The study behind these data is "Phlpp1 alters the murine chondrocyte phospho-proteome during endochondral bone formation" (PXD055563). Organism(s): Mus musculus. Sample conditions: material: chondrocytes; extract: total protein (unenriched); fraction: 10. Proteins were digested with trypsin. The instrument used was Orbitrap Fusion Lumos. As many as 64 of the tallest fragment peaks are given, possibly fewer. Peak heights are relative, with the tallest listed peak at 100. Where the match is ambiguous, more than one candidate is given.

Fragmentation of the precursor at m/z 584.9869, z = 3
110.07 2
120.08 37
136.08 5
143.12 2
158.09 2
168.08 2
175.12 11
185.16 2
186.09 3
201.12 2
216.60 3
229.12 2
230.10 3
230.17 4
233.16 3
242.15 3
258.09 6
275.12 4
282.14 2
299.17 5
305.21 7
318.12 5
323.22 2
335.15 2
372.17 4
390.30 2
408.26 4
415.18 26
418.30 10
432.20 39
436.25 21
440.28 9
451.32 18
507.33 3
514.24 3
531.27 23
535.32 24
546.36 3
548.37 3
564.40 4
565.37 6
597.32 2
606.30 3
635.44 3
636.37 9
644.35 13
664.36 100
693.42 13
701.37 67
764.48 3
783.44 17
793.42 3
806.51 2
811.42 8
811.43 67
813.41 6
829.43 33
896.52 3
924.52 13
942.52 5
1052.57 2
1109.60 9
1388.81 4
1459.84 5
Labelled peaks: y1 (175.12) | y2 (335.15) | y2 2+ (168.08) | y3 (432.20) | y3 2+ (216.60) | y4 (531.27) | y5 (644.35) | y6 (701.37) | y7 (829.43) | y8 (942.52) | b1 (436.25) | b2 (535.32) | b3 (664.36) | b4 (811.43) | b5 (924.52) | b6 (1052.57) | b7 (1109.60) | y1-NH3 (158.09) | y2-NH3 (318.12) | y3-NH3 (415.18) | y4-NH3 (514.24) | b4-H2O (793.42) | a1 (408.26) | a2 (507.33) | a3 (636.37) | a4 (783.44) | a5 (896.52) | int QG (186.09) | int VE-CO (201.12) | int VE (229.12) | int PC(cam)-CO (230.10) | int LQ (242.15) | int PC(cam) (258.09) | int LQG (299.17) | immonium F (120.08) | whole tag (305.21)
Candidate peptides: {"(tmtpro)-MVEFLQGIVPC(cam)R": "99%"}
Molecular formula: C72[13C]7H130N18[15N]2O20S2; Mass error: +0.1 ppm; Bond coverage: 11 of 11; Measured neutral mass: 1751.939 Da; Order not fixed by the main ion series: none